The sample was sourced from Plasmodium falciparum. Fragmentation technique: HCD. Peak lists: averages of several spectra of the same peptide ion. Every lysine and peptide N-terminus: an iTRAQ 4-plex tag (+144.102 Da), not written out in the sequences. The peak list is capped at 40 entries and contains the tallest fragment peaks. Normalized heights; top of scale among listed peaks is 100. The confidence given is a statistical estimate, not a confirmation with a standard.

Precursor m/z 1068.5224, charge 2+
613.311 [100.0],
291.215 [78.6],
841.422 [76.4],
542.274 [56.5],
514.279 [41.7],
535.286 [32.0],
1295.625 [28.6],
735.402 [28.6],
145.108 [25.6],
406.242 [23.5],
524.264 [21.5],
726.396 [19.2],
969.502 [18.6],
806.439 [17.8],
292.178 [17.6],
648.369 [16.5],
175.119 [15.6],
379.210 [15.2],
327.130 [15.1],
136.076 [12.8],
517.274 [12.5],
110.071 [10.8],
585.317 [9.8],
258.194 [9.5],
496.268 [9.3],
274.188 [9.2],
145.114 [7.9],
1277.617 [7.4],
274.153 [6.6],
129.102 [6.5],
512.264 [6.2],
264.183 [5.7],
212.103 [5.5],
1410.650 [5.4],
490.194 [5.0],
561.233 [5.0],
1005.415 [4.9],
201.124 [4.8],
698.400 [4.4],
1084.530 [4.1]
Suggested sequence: FSYALDPNDYASIEDK - confident, 99%
Mods: only the fixed ones | Elemental formula: C91[13C]6H142N20[15N]2O32 | Monoisotopic mass: 2135.0303 Da | Matched intensity: 90% | Bonds covered: 14 of 15 | Residues whose order the peaks leave open: P7-N8
Peak identities:
136.076  imm. Y
145.108  whole tag
201.124  int. SI
212.103  int. PN
264.183  a_1
274.188  y_1-NH3
291.215  y_1
292.178  b_1
327.130  int. DPN
379.210  b_2
406.242  y_2
490.194  int. PNDY
514.279  a_3
517.274  y_3-H2O
524.264  b_3-H2O
535.286  y_3
542.274  b_3
561.233  int. PNDYA
585.317  a_4
613.311  b_4
648.369  y_4
698.400  a_5
726.396  b_5
735.402  y_5
806.439  y_6
841.422  b_6
969.502  y_7
1084.530  y_8
1277.617  y_10-H2O
1295.625  y_10
1410.650  y_11